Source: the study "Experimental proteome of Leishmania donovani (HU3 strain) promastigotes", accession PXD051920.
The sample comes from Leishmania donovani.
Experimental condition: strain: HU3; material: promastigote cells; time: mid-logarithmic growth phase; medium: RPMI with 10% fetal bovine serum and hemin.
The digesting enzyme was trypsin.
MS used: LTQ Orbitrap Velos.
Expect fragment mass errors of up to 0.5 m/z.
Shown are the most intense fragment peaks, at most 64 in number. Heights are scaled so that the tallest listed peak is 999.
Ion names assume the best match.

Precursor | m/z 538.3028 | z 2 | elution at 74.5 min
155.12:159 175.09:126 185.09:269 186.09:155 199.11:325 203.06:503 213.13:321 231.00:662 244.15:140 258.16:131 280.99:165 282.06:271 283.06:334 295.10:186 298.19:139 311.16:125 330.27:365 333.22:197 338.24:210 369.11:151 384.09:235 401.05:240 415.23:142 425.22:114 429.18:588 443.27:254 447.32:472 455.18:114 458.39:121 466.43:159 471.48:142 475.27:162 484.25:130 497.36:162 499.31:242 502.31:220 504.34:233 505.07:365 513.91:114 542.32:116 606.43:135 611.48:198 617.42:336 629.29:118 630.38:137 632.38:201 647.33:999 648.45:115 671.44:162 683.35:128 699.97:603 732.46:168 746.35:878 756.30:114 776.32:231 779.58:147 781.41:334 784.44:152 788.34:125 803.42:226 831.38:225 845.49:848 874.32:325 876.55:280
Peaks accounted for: 175.09 [y1] | 203.06 [a2] | 213.13 [b2-H2O] | 231.00 [b2] | 330.27 [b3] | 333.22 [y3] | 429.18 [b4] | 447.32 [y4] | 542.32 [b5] | 629.29 [b6 or y6-H2O] | 647.33 [y6] | 648.45 [y6 13C] | 746.35 [y7] | 845.49 [y8]
Best candidate: VMVVLSNTGR
Certainty: almost certain
Modified residues: none
Monoisotopic mass: 1074.5856 Da
Precursor mass error: +5.1 ppm
Bonds covered: 7 of 9
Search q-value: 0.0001
Measured neutral mass: 1074.591 Da
Order not fixed by the main ion series: V1-M2, T8-G9